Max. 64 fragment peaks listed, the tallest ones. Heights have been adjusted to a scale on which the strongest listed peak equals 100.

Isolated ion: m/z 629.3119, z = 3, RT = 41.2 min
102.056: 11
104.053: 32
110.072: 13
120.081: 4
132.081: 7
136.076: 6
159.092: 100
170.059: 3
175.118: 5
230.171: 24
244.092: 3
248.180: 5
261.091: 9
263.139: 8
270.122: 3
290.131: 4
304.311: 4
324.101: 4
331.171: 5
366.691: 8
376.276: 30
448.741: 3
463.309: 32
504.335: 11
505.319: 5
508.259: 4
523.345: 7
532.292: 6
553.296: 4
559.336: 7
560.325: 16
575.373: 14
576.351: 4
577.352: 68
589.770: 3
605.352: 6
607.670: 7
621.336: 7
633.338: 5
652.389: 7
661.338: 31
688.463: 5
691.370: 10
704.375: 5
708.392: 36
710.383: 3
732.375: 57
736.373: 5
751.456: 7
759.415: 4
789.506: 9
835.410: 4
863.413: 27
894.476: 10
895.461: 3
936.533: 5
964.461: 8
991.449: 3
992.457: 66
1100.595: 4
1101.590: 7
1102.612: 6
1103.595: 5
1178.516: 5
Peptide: (tmt)-STNEAMEWMNSK(tmt)
Assignment confidence: confident, 99%
Modified residues: a TMT 6/10/11-plex tag on the N-terminus and a TMT 6/10/11-plex tag on K12
Theoretical neutral mass: 1884.9116 Da
Error: +1.2 ppm
Intensity explained: 71%
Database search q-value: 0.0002
From protein: Heat shock 70 kDa protein 4 (Hspa4, O88600)
Species: Rattus norvegicus
Precursor neutral mass: 1884.914 Da
Residues whose order the peaks leave open: S1-N3
Explained peaks: [(376.28, "y1"), (463.31, "y2"), (577.35, "y3"), (708.39, "y4"), (894.48, "y5"), (532.29, "b3"), (661.34, "b4"), (732.38, "b5"), (863.41, "b6"), (992.46, "b7"), (559.34, "y3-H2O"), (560.33, "y3-NH3"), (691.37, "y4-NH3"), (633.34, "a4"), (704.38, "a5"), (964.46, "a7"), (244.09, "internal-NE"), (261.09, "internal-ME"), (102.06, "Imm-E"), (104.05, "Imm-M"), (159.09, "Imm-W"), (230.17, "whole tag")]

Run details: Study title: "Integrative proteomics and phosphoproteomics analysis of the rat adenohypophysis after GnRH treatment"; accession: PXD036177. Sample organism: Rattus norvegicus. The sample: material: adenohypophysis; multiplexed conditions: negative control and GnRH (gonadorelin) treated. The protease used was trypsin. How were the spectra acquired? On Q Exactive HF, using HCD.